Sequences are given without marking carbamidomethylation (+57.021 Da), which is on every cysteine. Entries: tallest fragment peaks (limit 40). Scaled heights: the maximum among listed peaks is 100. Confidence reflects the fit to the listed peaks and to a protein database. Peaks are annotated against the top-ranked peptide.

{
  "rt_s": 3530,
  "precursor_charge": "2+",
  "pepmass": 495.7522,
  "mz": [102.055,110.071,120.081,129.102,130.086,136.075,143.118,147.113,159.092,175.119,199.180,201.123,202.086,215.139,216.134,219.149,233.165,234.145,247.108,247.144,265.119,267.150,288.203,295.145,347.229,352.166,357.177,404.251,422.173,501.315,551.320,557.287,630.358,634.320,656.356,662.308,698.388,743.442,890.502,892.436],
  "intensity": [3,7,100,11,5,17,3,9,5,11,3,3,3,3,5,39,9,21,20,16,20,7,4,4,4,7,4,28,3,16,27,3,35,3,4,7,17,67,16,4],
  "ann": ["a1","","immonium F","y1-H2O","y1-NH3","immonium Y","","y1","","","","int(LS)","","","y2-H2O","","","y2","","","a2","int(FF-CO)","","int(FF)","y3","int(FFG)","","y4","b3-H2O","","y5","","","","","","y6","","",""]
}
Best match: EYFFGLSK
Assignment confidence: 99%
Competing matches: nothing close
PTMs: none
Elemental formula: C49H67N9O13
Calculated monoisotopic mass: 989.4858 Da
Mass error: +4.0 ppm
Share of listed intensity explained: 51%
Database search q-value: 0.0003
From protein: Platelet-activating factor acetylhydrolase (PLA2G7, A0A6J2DSS9)
Species: Zalophus californianus
Neutral mass: 989.490 Da
Residues the ladder does not order: E1-Y2

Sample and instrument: Organism of origin: Zalophus californianus. Sample details: material: cerebrospinal fluid; setting: stranded animals in rehabilitation, collected post-mortem. Protein cleavage by trypsin. Measurements were performed with Orbitrap Fusion Lumos as the instrument.